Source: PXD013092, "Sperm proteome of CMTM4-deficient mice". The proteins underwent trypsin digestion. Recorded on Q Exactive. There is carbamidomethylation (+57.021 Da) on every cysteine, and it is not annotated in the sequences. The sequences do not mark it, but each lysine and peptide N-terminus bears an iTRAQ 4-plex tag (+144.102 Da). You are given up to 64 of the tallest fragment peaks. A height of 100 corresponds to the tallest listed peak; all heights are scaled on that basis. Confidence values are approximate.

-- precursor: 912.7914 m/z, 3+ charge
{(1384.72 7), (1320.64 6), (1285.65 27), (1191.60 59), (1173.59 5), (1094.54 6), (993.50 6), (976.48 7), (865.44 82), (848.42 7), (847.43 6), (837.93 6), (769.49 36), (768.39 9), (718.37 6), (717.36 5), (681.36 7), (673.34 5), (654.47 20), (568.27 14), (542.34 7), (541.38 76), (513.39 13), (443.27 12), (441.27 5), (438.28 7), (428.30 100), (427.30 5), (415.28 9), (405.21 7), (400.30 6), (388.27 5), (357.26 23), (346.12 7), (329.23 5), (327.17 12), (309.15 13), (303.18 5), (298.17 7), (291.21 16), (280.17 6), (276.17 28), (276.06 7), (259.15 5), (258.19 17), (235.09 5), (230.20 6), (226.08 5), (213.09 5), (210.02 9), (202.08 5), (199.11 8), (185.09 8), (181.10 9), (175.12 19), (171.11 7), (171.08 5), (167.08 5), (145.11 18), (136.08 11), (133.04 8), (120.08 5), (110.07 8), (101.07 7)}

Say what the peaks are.
| m/z | ion |
|---|---|
| 428.30 | b3 |
| 865.44 | y7 |
| 541.38 | b4 |
| 1191.60 | y10 |
| 769.49 | b6 |
| 276.17 | y2 |
| 357.26 | b2 |
| 654.47 | b5 |
| 175.12 | y1 |
| 145.11 | cleaved tag |
| 258.19 | b1 |
| 568.27 | y4 |
| 309.15 | int PTQ-H2O |
| 513.39 | a4 |
| 327.17 | int PTQ |
| 136.08 | Y immonium |
| 181.10 | int PT-H2O |
| 768.39 | y6 |
| 185.09 | int PS |
| 133.04 | C(cam) immonium |
| 199.11 | int PT |
| 405.21 | y3 |
| 681.36 | y5 |
| 171.11 | int VA |
| 976.48 | y8-NH3 |
| 101.07 | Q immonium |
| 346.12 | int CGQ |
| 298.17 | int PSL |
| 848.42 | y7-NH3 |
| 276.06 | int DC |
| 993.50 | y8 |
| 230.20 | a1 |
| 280.17 | int PSL-H2O |
| 400.30 | a3 |
| 847.43 | y7-H2O |
| 1320.64 | y11 |
| 1094.54 | y9 |
| 1173.59 | y10-H2O |
| 167.08 | int PS-H2O |
| 202.08 | int NS |

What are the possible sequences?
LVALLDCGQNSTEPTQPSLYETR (confidence 0.99)